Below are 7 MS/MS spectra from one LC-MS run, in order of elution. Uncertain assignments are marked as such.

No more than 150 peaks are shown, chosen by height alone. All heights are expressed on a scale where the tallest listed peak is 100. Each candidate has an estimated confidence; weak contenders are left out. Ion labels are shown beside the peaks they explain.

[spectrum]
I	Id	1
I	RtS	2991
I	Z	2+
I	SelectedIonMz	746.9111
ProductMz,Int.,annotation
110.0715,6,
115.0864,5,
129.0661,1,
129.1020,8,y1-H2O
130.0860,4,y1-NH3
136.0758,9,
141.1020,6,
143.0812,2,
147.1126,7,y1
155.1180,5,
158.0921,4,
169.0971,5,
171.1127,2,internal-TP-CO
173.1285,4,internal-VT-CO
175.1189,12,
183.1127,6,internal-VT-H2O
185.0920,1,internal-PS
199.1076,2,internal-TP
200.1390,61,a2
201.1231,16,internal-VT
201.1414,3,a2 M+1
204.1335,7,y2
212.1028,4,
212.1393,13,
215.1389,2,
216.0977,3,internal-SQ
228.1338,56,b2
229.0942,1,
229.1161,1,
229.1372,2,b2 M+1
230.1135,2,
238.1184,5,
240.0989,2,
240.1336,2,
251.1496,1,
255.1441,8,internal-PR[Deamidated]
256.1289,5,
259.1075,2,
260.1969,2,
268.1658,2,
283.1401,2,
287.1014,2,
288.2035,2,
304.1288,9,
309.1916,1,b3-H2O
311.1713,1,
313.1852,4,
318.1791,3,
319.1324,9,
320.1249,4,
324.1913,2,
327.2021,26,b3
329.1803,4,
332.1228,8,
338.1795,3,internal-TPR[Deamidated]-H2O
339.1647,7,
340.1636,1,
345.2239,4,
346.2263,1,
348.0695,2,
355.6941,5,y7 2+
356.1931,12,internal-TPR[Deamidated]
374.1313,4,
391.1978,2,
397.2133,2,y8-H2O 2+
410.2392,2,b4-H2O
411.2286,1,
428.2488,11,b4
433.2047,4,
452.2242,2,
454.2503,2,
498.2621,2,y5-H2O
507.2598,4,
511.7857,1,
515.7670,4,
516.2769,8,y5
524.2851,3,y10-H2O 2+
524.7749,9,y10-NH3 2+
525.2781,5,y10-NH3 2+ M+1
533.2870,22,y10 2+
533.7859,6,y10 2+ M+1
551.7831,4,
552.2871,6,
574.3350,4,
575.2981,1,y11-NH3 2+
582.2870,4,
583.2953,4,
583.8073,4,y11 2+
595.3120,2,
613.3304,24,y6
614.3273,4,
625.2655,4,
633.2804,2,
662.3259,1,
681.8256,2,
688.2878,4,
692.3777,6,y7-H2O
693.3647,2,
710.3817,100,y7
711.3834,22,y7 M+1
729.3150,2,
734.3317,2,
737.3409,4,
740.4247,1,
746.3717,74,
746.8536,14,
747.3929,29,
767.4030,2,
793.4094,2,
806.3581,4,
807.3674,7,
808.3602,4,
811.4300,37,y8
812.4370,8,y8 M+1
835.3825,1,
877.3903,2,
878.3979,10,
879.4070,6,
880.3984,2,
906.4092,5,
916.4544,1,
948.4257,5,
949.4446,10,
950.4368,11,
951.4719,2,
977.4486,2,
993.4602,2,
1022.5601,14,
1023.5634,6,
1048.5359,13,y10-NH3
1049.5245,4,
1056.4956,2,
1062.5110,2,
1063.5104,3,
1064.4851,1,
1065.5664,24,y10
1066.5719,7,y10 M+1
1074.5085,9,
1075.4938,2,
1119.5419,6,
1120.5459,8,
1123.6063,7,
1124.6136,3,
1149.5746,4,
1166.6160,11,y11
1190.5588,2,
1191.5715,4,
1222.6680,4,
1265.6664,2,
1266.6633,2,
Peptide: NIVTPR[Deamidated]TPPPSQGK (confidence 90%)
Molecular formula: C65H109N19O21; Error: +2.1 ppm

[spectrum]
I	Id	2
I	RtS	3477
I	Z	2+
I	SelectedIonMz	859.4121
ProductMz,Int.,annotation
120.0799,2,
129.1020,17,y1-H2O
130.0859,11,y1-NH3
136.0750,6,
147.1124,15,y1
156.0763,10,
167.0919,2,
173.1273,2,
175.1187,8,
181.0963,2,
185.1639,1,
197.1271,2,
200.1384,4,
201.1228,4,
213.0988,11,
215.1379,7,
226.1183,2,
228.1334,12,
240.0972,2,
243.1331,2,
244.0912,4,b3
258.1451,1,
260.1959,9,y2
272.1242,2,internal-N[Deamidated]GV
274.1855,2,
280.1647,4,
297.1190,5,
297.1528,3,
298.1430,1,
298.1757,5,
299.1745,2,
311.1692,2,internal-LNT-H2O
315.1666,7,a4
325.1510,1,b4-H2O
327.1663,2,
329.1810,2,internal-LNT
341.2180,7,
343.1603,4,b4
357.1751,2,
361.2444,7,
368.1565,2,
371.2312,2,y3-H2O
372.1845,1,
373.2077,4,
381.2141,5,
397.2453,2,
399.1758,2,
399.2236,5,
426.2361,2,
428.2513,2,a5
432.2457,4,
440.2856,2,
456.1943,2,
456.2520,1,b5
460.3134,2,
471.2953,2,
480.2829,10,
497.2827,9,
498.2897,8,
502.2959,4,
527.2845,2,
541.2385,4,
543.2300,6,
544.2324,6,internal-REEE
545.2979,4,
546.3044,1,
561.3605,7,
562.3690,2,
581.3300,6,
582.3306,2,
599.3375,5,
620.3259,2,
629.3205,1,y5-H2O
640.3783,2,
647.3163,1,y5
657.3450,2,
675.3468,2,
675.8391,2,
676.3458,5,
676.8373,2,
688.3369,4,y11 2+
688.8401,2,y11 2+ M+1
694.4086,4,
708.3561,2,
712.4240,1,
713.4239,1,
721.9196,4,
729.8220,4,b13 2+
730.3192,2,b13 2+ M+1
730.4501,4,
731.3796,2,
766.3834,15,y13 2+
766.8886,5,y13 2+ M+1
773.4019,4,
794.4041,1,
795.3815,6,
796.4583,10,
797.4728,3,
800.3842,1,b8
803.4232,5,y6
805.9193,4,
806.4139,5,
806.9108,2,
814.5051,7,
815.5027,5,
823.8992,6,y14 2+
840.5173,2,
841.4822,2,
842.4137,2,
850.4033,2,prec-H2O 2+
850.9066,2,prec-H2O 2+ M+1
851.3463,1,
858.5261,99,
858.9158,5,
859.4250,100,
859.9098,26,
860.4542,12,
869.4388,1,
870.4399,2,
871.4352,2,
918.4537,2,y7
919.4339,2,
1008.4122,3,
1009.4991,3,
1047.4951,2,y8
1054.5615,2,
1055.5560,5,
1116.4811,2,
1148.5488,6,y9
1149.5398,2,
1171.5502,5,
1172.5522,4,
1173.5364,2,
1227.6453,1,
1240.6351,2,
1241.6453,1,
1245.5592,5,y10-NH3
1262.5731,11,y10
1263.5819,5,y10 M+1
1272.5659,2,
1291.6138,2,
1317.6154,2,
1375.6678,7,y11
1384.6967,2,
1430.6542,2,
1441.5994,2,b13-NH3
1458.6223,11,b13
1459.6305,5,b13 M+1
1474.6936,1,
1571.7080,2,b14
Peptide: AN[Deamidated]GVLNTEDREEEIK (confidence 99%)
Molecular formula: C70H116N20O30; Error: -4.1 ppm

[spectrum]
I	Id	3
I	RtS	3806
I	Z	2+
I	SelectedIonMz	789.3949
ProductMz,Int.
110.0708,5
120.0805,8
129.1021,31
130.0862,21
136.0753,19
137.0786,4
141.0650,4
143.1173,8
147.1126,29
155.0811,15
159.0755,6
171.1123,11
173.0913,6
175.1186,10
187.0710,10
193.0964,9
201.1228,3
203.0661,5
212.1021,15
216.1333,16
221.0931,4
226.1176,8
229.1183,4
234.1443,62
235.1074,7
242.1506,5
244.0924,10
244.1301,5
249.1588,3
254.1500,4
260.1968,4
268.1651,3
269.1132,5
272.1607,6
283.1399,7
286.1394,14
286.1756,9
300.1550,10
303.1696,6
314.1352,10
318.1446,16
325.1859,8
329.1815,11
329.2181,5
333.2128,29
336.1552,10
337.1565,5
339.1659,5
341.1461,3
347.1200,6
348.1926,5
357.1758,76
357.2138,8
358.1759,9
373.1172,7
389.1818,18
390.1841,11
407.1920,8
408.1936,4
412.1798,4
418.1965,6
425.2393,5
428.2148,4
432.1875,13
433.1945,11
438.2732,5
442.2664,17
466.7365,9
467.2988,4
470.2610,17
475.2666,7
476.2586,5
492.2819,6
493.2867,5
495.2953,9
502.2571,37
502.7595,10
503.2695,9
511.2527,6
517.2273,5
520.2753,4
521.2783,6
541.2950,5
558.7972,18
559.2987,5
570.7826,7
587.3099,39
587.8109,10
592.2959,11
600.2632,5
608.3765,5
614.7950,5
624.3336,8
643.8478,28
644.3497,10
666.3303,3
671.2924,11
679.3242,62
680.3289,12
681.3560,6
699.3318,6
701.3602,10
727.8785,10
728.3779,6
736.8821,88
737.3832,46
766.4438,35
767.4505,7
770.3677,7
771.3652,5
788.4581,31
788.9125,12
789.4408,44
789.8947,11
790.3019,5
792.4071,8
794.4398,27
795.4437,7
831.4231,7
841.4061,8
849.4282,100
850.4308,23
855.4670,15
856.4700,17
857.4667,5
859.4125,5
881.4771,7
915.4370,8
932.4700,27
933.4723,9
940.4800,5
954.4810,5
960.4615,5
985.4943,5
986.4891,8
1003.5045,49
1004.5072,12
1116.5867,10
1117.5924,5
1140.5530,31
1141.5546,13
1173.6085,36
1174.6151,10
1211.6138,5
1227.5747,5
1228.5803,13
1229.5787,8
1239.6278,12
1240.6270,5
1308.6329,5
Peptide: unknown

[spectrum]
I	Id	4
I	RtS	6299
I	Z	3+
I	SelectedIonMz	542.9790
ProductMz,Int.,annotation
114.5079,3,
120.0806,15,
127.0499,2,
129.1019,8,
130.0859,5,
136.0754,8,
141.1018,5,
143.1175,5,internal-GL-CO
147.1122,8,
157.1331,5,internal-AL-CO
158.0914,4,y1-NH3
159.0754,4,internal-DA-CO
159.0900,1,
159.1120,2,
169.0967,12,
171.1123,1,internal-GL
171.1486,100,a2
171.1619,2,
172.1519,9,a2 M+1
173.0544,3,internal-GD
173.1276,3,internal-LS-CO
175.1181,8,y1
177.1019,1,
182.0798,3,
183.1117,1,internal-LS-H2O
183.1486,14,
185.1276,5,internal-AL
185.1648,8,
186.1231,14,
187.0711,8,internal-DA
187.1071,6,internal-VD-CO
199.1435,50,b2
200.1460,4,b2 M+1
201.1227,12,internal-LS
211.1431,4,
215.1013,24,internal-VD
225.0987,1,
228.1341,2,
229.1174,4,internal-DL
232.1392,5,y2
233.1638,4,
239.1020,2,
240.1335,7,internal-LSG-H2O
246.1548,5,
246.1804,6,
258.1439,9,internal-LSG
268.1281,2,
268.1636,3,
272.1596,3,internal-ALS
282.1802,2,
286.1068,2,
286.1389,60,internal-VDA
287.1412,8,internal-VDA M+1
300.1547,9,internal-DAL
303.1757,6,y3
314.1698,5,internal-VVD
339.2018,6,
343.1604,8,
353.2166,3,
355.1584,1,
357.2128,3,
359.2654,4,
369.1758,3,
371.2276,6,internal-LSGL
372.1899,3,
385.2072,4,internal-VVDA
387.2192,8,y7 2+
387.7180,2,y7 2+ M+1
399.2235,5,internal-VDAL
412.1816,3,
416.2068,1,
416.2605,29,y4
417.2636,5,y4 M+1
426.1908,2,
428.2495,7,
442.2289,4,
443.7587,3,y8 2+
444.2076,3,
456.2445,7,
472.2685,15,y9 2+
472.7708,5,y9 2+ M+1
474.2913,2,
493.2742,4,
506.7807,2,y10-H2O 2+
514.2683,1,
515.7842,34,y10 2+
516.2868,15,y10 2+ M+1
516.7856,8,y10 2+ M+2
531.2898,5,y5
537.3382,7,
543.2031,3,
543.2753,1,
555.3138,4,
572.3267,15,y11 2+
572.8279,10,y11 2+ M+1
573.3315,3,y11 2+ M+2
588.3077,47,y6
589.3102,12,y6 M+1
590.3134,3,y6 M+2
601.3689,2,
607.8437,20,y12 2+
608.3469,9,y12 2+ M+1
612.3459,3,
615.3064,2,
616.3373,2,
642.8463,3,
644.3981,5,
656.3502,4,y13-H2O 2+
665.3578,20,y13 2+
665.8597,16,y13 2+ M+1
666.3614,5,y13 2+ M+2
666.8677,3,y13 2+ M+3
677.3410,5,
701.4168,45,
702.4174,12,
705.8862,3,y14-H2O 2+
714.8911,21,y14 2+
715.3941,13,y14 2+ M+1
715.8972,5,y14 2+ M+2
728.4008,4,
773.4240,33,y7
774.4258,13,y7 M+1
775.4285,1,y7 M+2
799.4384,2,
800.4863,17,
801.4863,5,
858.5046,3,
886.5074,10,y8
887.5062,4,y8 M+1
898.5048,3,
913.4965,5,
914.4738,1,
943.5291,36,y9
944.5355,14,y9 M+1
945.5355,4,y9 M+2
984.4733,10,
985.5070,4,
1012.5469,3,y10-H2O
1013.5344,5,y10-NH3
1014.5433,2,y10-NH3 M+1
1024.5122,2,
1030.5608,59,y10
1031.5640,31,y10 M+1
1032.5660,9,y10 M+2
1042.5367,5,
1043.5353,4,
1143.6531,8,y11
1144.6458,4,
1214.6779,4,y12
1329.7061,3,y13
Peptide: VVVDALSGLK[Carbamidomethyl]GDLAGR (confidence 90%)
Molecular formula: C70H123N21O23; Error: +3.1 ppm

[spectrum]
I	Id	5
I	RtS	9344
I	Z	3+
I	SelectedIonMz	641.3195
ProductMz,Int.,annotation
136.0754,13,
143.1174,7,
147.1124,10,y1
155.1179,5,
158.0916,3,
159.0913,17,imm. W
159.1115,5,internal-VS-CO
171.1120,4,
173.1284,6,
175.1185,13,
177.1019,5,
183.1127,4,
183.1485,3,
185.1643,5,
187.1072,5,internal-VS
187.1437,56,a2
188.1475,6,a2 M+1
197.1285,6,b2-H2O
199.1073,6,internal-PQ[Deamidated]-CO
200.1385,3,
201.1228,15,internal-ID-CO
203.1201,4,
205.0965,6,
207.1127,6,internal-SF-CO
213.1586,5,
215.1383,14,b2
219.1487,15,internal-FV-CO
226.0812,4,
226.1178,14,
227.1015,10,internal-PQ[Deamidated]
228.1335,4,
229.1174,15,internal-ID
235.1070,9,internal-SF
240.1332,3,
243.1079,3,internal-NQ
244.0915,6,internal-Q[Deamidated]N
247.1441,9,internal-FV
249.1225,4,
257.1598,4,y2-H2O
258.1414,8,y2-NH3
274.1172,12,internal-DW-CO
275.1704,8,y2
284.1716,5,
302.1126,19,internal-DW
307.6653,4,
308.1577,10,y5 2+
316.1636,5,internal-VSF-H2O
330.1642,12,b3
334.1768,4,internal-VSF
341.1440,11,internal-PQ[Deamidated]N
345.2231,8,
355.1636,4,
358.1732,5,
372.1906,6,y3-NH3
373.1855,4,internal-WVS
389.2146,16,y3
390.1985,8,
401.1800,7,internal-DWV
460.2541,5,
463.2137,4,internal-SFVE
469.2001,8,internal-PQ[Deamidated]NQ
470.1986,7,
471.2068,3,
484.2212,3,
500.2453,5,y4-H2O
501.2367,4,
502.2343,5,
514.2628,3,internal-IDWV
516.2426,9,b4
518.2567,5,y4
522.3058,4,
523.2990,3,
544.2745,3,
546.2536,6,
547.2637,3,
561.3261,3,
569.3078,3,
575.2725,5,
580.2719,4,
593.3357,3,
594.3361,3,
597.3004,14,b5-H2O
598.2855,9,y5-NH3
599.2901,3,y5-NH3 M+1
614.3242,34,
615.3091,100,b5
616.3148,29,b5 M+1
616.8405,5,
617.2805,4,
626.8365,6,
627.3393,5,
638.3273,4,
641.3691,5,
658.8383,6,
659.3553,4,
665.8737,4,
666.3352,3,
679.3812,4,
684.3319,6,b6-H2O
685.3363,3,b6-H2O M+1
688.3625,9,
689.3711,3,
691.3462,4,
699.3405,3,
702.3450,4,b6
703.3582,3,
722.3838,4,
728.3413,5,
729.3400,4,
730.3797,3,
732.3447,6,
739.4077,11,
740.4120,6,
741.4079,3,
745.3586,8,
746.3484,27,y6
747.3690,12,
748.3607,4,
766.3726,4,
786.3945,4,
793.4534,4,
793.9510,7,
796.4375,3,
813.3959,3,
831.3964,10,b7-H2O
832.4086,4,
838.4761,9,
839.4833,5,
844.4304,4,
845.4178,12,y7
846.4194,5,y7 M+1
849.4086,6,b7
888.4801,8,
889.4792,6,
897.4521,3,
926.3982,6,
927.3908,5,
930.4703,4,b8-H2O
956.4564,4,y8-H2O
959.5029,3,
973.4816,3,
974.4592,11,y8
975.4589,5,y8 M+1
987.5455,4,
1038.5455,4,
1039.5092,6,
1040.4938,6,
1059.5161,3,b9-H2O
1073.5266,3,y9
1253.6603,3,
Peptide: TIDWVSFVEVMPQ[Deamidated]NQK (confidence 75%) or TIDWVSFVEVMPQN[Deamidated]QK (confidence 20%)
Localization is not certain.

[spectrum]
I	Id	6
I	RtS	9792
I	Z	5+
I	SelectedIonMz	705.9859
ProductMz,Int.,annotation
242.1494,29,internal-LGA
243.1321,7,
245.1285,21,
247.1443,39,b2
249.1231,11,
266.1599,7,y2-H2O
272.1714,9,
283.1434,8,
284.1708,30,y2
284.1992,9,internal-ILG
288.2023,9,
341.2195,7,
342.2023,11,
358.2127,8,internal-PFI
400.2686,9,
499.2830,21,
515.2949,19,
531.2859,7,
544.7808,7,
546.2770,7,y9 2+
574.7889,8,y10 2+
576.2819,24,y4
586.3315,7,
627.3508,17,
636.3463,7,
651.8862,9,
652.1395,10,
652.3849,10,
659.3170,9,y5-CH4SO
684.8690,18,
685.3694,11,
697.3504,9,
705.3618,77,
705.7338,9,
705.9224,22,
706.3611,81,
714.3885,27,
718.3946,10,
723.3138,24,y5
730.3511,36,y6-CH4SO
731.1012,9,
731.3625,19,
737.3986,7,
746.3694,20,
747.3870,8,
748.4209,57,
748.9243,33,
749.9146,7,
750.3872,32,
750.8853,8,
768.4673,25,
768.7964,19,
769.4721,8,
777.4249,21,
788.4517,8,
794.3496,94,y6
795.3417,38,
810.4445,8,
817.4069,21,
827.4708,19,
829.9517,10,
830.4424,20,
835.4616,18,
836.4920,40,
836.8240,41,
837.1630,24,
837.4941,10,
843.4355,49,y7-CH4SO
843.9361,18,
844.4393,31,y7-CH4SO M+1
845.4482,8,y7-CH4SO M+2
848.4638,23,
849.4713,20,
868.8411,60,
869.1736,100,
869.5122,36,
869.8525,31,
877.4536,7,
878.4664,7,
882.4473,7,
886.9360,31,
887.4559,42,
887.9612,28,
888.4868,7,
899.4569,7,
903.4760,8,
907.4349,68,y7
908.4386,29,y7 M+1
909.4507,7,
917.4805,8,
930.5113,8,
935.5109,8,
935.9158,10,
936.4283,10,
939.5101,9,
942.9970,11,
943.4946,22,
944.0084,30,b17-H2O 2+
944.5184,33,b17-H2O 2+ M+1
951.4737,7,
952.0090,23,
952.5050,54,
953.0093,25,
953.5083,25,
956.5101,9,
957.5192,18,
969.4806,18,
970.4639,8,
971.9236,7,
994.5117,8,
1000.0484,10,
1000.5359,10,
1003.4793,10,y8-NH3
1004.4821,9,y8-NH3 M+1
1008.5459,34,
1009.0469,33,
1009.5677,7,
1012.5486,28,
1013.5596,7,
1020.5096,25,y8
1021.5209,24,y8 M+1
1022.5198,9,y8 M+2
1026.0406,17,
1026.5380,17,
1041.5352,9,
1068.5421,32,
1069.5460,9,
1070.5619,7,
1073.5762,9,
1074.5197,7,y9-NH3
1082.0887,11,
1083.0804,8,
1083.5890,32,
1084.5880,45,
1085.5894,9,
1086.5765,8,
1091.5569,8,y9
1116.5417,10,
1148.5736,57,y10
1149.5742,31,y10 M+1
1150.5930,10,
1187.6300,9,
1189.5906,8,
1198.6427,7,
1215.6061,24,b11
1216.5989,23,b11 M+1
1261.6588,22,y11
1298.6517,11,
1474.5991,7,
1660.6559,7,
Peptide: VFEGNRPTNSIVFTKLTPFILGALIAM[Oxidation]YEHK picked at isotope +3 (confidence 90%)
Molecular formula: C164H256N40O44S

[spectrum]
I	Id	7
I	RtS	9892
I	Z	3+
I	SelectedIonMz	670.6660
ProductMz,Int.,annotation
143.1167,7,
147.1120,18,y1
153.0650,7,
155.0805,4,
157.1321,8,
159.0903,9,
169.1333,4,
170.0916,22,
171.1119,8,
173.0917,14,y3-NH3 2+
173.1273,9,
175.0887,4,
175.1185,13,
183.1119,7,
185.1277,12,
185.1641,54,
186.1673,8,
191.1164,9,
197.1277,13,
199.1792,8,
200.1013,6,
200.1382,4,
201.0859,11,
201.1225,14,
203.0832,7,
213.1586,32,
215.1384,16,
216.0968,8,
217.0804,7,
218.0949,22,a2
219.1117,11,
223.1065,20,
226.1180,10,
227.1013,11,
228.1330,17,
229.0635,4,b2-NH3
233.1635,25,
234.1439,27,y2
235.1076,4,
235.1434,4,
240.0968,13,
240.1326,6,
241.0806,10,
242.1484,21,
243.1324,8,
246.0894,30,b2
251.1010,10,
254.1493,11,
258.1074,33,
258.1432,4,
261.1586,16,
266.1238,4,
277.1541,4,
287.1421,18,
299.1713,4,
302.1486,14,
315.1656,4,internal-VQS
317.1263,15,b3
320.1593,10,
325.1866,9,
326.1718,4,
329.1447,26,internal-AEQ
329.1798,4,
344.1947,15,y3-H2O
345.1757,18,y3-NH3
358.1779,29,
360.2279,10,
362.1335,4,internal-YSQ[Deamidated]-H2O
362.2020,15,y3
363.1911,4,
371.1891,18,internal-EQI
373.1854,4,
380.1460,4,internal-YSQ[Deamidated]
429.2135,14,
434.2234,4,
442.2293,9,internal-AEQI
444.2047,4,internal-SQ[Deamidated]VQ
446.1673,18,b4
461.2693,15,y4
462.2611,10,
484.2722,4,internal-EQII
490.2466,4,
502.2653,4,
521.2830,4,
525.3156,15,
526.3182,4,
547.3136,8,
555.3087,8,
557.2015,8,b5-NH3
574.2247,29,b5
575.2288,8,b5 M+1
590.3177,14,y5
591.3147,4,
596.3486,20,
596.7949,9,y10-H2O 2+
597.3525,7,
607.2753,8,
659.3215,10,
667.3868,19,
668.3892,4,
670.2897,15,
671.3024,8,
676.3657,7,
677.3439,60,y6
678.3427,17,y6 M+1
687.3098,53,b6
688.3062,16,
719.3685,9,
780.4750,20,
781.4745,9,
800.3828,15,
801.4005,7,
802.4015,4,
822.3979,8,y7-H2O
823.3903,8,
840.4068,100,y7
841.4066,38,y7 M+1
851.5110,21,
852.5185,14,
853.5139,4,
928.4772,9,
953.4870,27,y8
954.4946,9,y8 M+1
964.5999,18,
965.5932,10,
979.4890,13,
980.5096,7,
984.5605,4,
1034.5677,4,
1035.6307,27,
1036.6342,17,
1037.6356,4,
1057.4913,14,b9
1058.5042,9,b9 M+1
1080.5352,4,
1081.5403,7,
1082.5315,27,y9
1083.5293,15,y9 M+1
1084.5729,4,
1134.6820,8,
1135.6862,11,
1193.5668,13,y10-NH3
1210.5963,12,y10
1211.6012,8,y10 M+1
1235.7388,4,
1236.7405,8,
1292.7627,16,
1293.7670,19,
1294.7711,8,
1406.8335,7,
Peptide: NMAEQIIQEIYSQ[Deamidated]VQSK (confidence 98%)
Molecular formula: C86H140N22O31S; Error: -0.7 ppm

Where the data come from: The sample is from Mus musculus. The peptides come from proteins digested with trypsin. Run on Q Exactive Plus, fragmented with HCD.